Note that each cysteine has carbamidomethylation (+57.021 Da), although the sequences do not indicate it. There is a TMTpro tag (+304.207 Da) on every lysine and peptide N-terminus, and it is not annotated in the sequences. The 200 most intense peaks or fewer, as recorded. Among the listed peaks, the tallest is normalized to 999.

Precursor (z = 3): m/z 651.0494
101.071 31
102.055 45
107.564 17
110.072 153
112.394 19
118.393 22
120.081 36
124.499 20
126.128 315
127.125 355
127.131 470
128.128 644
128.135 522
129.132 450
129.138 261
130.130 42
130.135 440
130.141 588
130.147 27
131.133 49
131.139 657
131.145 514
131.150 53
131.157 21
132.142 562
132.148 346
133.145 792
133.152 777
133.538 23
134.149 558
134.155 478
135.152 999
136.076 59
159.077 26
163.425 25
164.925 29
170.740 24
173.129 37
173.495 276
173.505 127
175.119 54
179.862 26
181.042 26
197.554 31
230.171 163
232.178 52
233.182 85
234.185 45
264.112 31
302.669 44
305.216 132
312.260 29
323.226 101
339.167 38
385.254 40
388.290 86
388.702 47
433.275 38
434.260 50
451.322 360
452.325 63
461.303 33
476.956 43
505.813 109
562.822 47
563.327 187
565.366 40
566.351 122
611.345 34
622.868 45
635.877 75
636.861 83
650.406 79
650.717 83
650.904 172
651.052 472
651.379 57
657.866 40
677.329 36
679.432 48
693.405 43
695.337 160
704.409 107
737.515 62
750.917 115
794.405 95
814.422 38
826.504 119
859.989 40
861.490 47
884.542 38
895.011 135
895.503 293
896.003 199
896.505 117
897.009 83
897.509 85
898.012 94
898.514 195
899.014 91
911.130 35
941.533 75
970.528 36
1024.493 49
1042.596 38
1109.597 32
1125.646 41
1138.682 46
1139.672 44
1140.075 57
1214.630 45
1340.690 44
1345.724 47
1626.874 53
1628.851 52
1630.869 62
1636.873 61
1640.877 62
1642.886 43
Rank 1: KSADDFIDK
Estimated probability: 0.99
Other possibilities: none found
PTMs: only the fixed ones
Molecular formula: C69[13C]21H146N14[15N]6O26
Species: Mus musculus
Observed mass: 1950.126 Da
Order taken from the database: S2-D4
Ion assignments: 120.081 [F immonium], 126.128 [tag reporter], 127.125 [tag reporter], 127.131 [tag reporter], 128.128 [tag reporter], 128.135 [tag reporter], 129.132 [tag reporter], 129.138 [tag reporter], 130.130 [tag reporter], 130.135 [tag reporter], 130.141 [tag reporter], 130.147 [tag reporter], 131.133 [tag reporter], 131.139 [tag reporter], 131.145 [tag reporter], 131.150 [tag reporter], 132.142 [tag reporter], 132.148 [tag reporter], 133.145 [tag reporter], 133.152 [tag reporter], 134.149 [tag reporter], 134.155 [tag reporter], 135.152 [tag reporter], 305.216 [intact tag], 451.322 [y1], 452.325 [y1 M+1], 505.813 [b4++], 563.327 [b5++], 566.351 [y2], 636.861 [b6++], 651.052 [prec+++], 679.432 [y3], 693.405 [b7++], 737.515 [b1], 750.917 [b8++], 826.504 [y4], 941.533 [y5], 1125.646 [b5], 1214.630 [y8]

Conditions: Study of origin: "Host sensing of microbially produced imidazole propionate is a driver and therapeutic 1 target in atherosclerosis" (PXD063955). The sample was obtained from Mus musculus. Cells lysed in 2% SDS/TCEP buffer with protease and phosphatase inhibitors, boiled, clarified; protein digested and analysed by LC-MS/MS on an Orbitrap Fusion, likely isobaric-labelled multiplexes with peptide fractions. The protein sample was treated with trypsin for digestion. Acquisition details: instrument Orbitrap Fusion, fragmentation HCD.